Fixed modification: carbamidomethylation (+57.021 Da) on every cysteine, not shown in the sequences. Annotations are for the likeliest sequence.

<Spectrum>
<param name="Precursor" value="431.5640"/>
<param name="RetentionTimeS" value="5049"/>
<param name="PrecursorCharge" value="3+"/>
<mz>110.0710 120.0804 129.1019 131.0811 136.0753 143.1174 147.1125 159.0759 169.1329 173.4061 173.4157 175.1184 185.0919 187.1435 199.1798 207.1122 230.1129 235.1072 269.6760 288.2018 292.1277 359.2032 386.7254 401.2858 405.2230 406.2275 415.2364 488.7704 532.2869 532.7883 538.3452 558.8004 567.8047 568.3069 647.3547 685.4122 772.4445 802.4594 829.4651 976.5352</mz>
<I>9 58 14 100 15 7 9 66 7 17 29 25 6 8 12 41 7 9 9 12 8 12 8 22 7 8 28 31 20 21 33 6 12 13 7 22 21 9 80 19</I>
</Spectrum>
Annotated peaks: imm(H) (110.0710) | imm(F) (120.0804) | a2 (131.0811) | b2 (159.0759) | y1 (175.1184) | SF-CO internal (207.1122) | b3 (230.1129) | SF internal (235.1072) | y4²⁺ (269.6760) | y2 (288.2018) | SFG internal (292.1277) | y6²⁺ (386.7254) | y3 (401.2858) | y7-H2O²⁺ (406.2275) | y7²⁺ (415.2364) | y8²⁺ (488.7704) | y9²⁺ (532.2869) | y9²⁺ M+1 (532.7883) | y4 (538.3452) | y10-H2O²⁺ (558.8004) | y10²⁺ (567.8047) | y10²⁺ M+1 (568.3069) | y5 (685.4122) | y6 (772.4445) | y7 (829.4651) | y8 (976.5352)
Likeliest peptide: SAASFGSFHLIR
Match confidence: 0.99
Modifications: none
Chemical formula: C59H89N17O16
Calculated monoisotopic mass: 1291.6673 Da
Error: +2.2 ppm
Matched intensity: 81%
Cleavages seen: 10 of 11
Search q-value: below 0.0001
Order not fixed by the main ion series: S1-A2

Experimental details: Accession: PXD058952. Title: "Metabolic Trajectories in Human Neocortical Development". Derived from Homo sapiens. Enzyme used for proteolysis: trypsin. Data were collected with HCD fragmentation on Orbitrap Fusion.